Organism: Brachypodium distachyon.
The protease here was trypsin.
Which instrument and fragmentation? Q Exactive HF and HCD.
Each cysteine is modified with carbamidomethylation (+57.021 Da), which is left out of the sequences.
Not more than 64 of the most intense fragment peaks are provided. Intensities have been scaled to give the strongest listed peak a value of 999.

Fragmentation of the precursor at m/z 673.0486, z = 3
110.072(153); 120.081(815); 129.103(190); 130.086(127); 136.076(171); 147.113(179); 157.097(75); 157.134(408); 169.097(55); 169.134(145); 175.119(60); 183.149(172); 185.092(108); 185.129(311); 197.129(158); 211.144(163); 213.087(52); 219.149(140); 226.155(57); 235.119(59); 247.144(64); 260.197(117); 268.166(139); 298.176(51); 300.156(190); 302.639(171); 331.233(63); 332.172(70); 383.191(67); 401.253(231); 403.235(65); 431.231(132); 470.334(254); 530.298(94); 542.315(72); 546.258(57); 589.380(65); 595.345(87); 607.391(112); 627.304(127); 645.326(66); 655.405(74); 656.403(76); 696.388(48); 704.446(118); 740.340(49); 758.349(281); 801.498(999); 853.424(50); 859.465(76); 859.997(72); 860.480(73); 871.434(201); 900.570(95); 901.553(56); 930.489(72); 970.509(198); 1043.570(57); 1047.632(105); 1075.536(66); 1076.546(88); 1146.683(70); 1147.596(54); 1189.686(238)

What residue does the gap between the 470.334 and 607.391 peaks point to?
Taking the difference yields 137.057, in agreement with histidine (H), residue mass 137.059.

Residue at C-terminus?
Residue: lysine (K).

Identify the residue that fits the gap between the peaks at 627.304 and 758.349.
The two peaks differ by 131.045; this matches methionine (M), residue mass 131.040.

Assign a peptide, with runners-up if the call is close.
SPLSGGQMLVFVPPHPLIK - 99%

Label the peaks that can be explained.
immonium H at 110.072 | immonium F at 120.081 | y1-H2O at 129.103 | y1-NH3 at 130.086 | y1 at 147.113 | a2 at 157.097 | int. VP-CO at 169.134 | int. PL-CO at 183.149 | b2 at 185.092 | int. VP at 197.129 | int. PL at 211.144 | int. VF-CO at 219.149 | int. PH at 235.119 | int. VF at 247.144 | y2 at 260.197 | b3 at 298.176 | int. PPH at 332.172 | y7^2+ at 401.253 | y4 at 470.334 | y5 at 607.391 | b7 at 627.304 | y6 at 704.446 | b8-H2O at 740.340 | b8 at 758.349 | y7 at 801.498 | b9-H2O at 853.424 | y16^2+ at 860.480 | b9 at 871.434 | y8 at 900.570 | b10 at 970.509 | y9 at 1047.632

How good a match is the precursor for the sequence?
Calculated m/z: 673.0483; error: +0.5 ppm.

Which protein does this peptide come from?
uracil phosphoribosyltransferase (LOC100821601, I1HIU1), residues 75 to 93.